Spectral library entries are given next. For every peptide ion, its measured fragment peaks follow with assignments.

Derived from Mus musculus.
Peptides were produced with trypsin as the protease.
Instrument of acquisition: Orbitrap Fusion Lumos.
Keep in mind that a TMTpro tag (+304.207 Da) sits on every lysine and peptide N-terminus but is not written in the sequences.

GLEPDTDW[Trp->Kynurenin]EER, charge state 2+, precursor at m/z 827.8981
140.215,2%
155.312,2%
158.092,5% <y1-NH3>
170.269,2%
175.118,37% <y1>
217.081,3%
229.129,3%
230.169,13%
232.176,3%
233.180,9%
233.313,2%
238.892,2%
269.122,3%
287.133,3% <y2-NH3>
304.161,19% <y2>
305.214,11% <cleaved tag>
317.192,5%
320.122,3%
321.209,4%
323.224,3%
362.235,10% <b1>
390.303,7%
393.147,2%
401.213,3%
418.297,15%
429.162,3% <int(PDTD)>
432.336,3%
433.203,7% <y3>
447.327,4% <a2>
465.132,3%
475.319,13% <b2>
493.263,3%
517.306,4%
518.356,3%
562.350,5%
576.361,4% <a3>
590.346,15%
601.327,3%
604.361,29% <b3>
605.266,6% <y4-H2O>
618.352,5%
619.233,6% <int(PDTDW[Trp->Kynurenin])>
623.277,44% <y4>
638.380,4%
705.390,5%
738.302,4% <y5>
761.402,3%
787.430,8%
795.323,4%
816.441,13% <b5>
821.342,3% <y6-H2O>
832.481,4%
839.351,55% <y6>
851.423,3%
861.476,9%
877.316,7%
886.498,4%
950.496,3%
1001.534,49%
1032.510,7% <b7>
1034.403,5% <y8-NH3>
1051.429,41% <y8>
1065.529,6%
1066.553,3%
1099.543,3%
1116.561,4%
1173.582,17%
1180.478,5% <y9>
1287.682,3%
1293.555,4% <y10>
1317.329,3%
1361.705,6%
1412.714,4%
1415.734,3%
1423.617,3%
1425.613,4%
1429.738,14%
1430.738,40%
1434.584,3%
1463.782,3%
1476.617,6%
1480.646,8%
1485.743,4%
1493.651,17%
1494.653,38%
1590.872,100%
Confidence: strong, 90%

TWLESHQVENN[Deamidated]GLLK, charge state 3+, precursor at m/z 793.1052
110.071,67% <imm(H)>
155.092,7%
178.306,3%
183.112,4%
197.103,10% <int(SH-CO)>
200.139,7% <int(QV-CO)>
225.098,11% <int(SH)>
228.133,4% <int(QV)>
230.170,30%
232.176,6%
233.180,14%
266.124,13% <int(HQ)>
305.214,28% <cleaved tag>
323.224,19%
353.156,11% <int(SHQ)>
388.287,15%
406.262,25% <b1>
419.257,9%
434.257,12%
450.317,4%
451.319,97% <y1>
482.198,3% <int(ESHQ)>
490.330,5%
508.342,5%
518.325,12%
533.325,11%
562.352,4%
564.348,4% <a2>
564.404,44% <y2>
574.329,4% <b2-H2O>
579.378,9%
592.341,28% <b2>
602.347,11%
609.415,4%
617.393,13%
620.356,22%
623.367,3%
635.389,5%
670.904,5%
677.428,5% <a3>
677.488,15% <y3>
705.425,36% <b3>
726.447,10%
733.440,4%
733.507,4%
734.509,92% <y4>
761.444,19%
790.461,3%
803.530,7%
806.473,6% <a4>
834.467,72% <b4>
836.916,4%
849.535,39% <y5>
857.487,5%
889.560,3%
893.501,8% <a5>
903.489,30% <b5-H2O>
920.493,4%
921.498,95% <b5>
940.525,6%
946.552,7% <y6-NH3>
963.578,29% <y6>
1012.553,11%
1026.480,4%
1030.563,36% <a6>
1040.548,26% <b6-H2O>
1049.696,20%
1058.559,48% <b6>
1068.597,4%
1074.609,8% <y7-H2O>
1075.585,73% <y7-NH3>
1092.620,25% <y7>
1129.561,4%
1158.621,21% <a7>
1168.606,8% <b7-H2O>
1174.662,3% <y8-NH3>
1186.617,100% <b7>
1191.689,14% <y8>
1240.667,4%
1245.817,3%
1257.688,8% <a8>
1264.703,14%
1267.675,3% <b8-H2O>
1285.685,27% <b8>
1302.723,5% <y9-NH3>
1319.745,4% <y9>
1373.872,8%
1397.712,5% <b9-NH3>
1414.727,22% <b9>
1456.915,4%
1511.749,5% <b10-NH3>
1528.772,6% <b10>
1626.781,4% <b11-NH3>
1643.793,7% <b11>
1700.818,5% <b12>
1813.906,4% <b13>
2153.257,8%
2218.208,6%
2313.393,14%
2360.278,6%
Confidence: very strong, 99%

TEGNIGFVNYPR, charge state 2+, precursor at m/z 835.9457
112.087,3% <imm(R-NH3)>
115.086,2%
120.080,11% <imm(F)>
136.075,8% <imm(Y)>
140.081,4%
157.108,2% <y1-H2O>
175.118,12% <y1>
212.139,6%
214.118,4% <int(VN)>
222.158,2%
230.170,17%
232.176,3%
233.180,6%
247.144,2% <int(FV)>
250.117,2% <int(NY-CO)>
254.161,2% <y2-H2O>
255.144,34% <y2-NH3>
272.171,22% <y2>
278.112,2% <int(NY)>
301.113,2% <int(EGN)>
304.165,2% <int(GFV)>
305.214,10% <cleaved tag>
319.193,3%
323.224,2%
345.140,2%
361.187,2% <int(FVN)>
362.235,3%
377.182,2% <int(VNY)>
378.267,4% <a1>
406.261,15% <b1>
410.229,3%
418.208,11% <y3-NH3>
435.235,11% <y3>
451.318,4%
468.277,2%
507.308,2% <a2>
510.195,2%
512.275,3%
513.313,3%
515.223,2%
517.293,2% <b2-H2O>
532.250,11% <y4-NH3>
535.303,11% <b2>
549.277,9% <y4>
581.270,4%
592.325,5% <b3>
601.261,2%
609.349,2%
648.345,6% <y5>
678.373,4% <a4>
688.356,2% <b4-H2O>
706.368,26% <b4>
732.587,2%
772.421,7%
775.451,3%
791.457,5% <a5>
795.412,5% <y6>
804.416,4%
818.509,2%
819.451,14% <b5>
826.942,4% <prec-H2O²⁺>
852.435,17% <y7>
858.457,2% <b6-H2O>
865.412,2%
876.473,34% <b6>
929.484,2%
948.475,2%
965.517,8% <y8>
975.500,2%
995.547,6% <a7>
1023.539,21% <b7>
1062.535,8% <y9-NH3>
1079.556,4% <y9>
1122.610,7% <b8>
1136.582,40% <y10>
1225.573,3%
1236.650,7% <b9>
1244.602,2%
1247.616,2% <y11-H2O>
1265.624,20% <y11>
1360.658,2%
1366.673,12%
1388.714,3%
1399.722,3% <b10>
1421.683,2%
1423.690,3%
1438.708,6%
1441.718,15%
1449.692,2%
1454.718,4%
1466.703,3%
1479.728,2% <b11-NH3>
1491.732,3%
1492.725,10%
1509.744,44%
1510.745,100%
1511.977,2%
1538.746,3%
1539.747,7%
1653.856,8%
Confidence: very strong, 99%

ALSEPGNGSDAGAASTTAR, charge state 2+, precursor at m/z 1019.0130
117.917,3%
121.224,3%
162.068,3%
168.666,3%
168.675,4%
175.119,10% <y1>
193.042,4%
198.183,3%
206.832,3%
208.631,4%
227.423,4%
230.170,7%
246.156,5% <y2>
305.214,10% <cleaved tag>
348.257,12% <a1>
376.251,48% <b1>
443.681,4%
456.693,4%
461.341,7% <a2>
489.335,34% <b2>
505.886,4%
535.280,4% <y5>
541.911,4%
545.312,3%
548.373,4% <a3>
574.394,4%
576.367,24% <b3>
677.414,13% <a4>
687.398,10% <b4-H2O>
705.409,51% <b4>
734.378,6% <y8>
805.415,82% <y9>
868.671,4%
909.380,4%
920.442,6% <y10>
973.528,4% <b7>
1064.496,11% <y12>
1178.540,7% <y13>
1232.616,7% <b10>
1235.560,8% <y14>
1288.575,5%
1314.599,8% <y15-H2O>
1315.566,6%
1332.614,100% <y15>
1461.650,10% <y16>
1494.251,5%
1548.686,25% <y17>
1661.777,17% <y18>
1807.847,7%
1831.851,5%
1858.867,6%
1862.873,7%
1875.887,12%
1876.879,27%
1879.891,24%
2019.003,9%
Confidence: very strong, 99%